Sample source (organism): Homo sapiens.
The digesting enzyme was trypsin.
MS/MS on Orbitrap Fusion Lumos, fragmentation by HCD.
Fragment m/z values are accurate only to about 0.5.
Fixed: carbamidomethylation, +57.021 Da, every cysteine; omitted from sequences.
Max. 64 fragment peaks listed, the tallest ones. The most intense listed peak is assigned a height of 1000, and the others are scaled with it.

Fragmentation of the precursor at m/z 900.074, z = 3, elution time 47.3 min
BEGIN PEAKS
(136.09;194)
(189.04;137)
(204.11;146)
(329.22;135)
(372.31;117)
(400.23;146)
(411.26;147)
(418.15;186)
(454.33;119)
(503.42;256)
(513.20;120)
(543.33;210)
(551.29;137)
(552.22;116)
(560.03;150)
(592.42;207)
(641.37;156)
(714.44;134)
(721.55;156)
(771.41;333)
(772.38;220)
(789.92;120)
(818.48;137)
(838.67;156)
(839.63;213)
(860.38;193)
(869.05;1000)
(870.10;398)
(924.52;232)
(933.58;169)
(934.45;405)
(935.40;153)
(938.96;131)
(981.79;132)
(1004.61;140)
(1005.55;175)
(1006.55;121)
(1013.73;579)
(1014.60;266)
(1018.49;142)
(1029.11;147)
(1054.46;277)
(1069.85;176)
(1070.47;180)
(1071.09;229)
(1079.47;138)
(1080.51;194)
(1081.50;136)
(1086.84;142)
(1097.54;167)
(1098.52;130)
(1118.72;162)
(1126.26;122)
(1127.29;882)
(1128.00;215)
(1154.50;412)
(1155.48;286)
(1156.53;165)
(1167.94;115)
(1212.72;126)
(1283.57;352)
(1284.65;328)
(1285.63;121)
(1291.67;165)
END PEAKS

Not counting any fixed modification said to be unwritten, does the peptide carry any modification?
No reportable modification.

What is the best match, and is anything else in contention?
#1 MGSGLNLCEPNNKEGYYGYTGAFR [very high]

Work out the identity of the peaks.
imm Y at 136.09; b_2 at 189.04; y_5 at 551.29; y_6 at 714.44; y_7 at 771.41; y_15++ at 869.05; y_16++ at 933.58; y_8 at 934.45; y_8 13C at 935.40; y_17++ at 1013.73; y_18++ at 1070.47; y_9-H2O at 1079.47; y_9-NH3 at 1080.51; y_9-NH3 13C at 1081.50; y_9 at 1097.54; y_9 13C at 1098.52; y_19++ at 1127.29; y_10 at 1154.50; y_11 at 1283.57; y_11 13C at 1284.65

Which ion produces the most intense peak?
The peak at m/z 869.05 comes from y_15++, that is, the last 15 residues (PNNKEGYYGYTGAFR), charge 2+.

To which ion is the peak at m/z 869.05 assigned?
m/z 869.05 is identified as y_15++, representing the last 15 residues (PNNKEGYYGYTGAFR), charge 2+.

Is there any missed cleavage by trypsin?
Count: 1. Location: after K13.

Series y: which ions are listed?
y5, y6, y7, y8, y9, y10, y11, y15, y16, y17, y18 and y19.